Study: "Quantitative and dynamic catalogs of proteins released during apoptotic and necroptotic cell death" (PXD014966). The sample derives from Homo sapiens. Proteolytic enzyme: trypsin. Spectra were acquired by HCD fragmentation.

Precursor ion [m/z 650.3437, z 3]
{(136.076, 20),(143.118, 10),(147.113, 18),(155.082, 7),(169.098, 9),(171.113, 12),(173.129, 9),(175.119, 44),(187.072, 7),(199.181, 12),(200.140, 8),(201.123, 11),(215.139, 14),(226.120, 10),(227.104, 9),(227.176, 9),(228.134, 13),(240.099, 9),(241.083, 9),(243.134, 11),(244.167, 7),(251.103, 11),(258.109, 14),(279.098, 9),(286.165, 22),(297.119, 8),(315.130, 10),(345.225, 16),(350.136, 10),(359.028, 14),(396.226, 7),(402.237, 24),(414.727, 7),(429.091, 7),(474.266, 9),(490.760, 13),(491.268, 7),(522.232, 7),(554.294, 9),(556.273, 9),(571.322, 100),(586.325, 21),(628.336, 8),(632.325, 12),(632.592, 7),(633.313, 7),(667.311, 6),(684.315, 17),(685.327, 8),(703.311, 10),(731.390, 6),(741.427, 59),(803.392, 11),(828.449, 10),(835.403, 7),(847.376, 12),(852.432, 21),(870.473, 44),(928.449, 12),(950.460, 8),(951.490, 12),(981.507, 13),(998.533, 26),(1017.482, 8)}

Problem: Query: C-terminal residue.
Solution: Arginine, symbol R.

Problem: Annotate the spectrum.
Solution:
  175.119 y1 +R
  345.225 y3 +GL
  474.266 y4 +E
  571.322 y5 +P
  286.165 y5^2+
  741.427 y7 +GL
  870.473 y8 +E
  998.533 y9 +Q
  243.134 b2 +LE
  556.273 b5 +QGQ
  852.432 b9
  951.490 b10 +V
  554.294 y5-17
  981.507 y9-17
  490.760 y9-18^2+
  667.311 b7-17
  835.403 b9-17
  215.139 a2
  143.118 AV-28 internal
  155.082 GP internal
  169.098 PA internal
  171.113 AV internal
  187.072 EG internal
  200.140 VQ-28 internal
  226.120 AGP internal
  227.104 PE internal
  228.134 VQ internal
  240.099 EQ-18 internal
  258.109 EQ internal
  297.119 EQG-18 internal
  315.130 EQG internal
  396.226 PAVQ internal

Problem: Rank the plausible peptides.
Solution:
1. LEQGQAGPAVQEGLPEGLR [99%]

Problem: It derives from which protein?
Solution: Ras-related protein Rab-44 (RAB44, Q7Z6P3), residues 632 to 650.

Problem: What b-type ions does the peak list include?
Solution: b2, b5, b9 and b10.

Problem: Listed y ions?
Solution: y1, y3, y4, y5, y7, y8 and y9.